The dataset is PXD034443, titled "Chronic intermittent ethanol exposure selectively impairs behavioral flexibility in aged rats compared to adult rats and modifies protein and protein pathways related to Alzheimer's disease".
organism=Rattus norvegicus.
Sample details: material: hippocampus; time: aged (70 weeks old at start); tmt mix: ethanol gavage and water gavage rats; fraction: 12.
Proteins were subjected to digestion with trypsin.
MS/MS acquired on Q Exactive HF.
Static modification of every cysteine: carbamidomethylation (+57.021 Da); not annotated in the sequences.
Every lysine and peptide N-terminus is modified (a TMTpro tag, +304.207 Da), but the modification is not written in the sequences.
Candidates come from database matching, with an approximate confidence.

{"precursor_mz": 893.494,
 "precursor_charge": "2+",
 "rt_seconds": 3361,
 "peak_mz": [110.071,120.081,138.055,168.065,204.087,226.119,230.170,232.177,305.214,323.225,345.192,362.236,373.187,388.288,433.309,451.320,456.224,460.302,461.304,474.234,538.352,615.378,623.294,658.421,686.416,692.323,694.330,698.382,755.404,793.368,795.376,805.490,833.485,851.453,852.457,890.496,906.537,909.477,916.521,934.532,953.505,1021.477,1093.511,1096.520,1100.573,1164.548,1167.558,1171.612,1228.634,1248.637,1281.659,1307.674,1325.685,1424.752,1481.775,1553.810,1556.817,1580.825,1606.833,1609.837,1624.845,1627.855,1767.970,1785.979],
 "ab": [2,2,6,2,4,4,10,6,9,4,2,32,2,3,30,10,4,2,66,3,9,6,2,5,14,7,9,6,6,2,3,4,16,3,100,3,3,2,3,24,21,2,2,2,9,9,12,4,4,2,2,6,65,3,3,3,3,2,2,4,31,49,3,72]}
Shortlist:
#1 GVPGAFTPGCSK: high, 99%
Mods: only the fixed ones; Molecular formula: C67[13C]14H130N16[15N]4O22S; Calculated mass: 1784.9740 Da; Matched intensity: 73%; Bond coverage: 11 of 11; Precursor neutral mass: 1784.973 Da; Termini: one end was not made by the enzyme
Fragment annotation: 852.46 y5+, 1785.98 p+, 461.30 b2+, 1325.69 y10+, 362.24 b1+, 433.31 a2+, 934.53 b7+, 953.51 y6+, 833.49 b6+, 686.42 b5+, 451.32 y1+, 1100.57 y7+, 305.21 intact tag, 538.35 y2+, 755.40 y4+, 1307.67 y10-H2O+, 698.38 y3+, 615.38 b4+, 658.42 a5+, 1228.63 y9+, 805.49 a6+, 1171.61 y8+, 226.12 internal PGA, 906.54 a7+, 916.52 b7-H2O+, 474.23 internal PGAFT, 1424.75 y11+, 373.19 internal PGAF, 1248.64 b10+, 120.08 imm(F)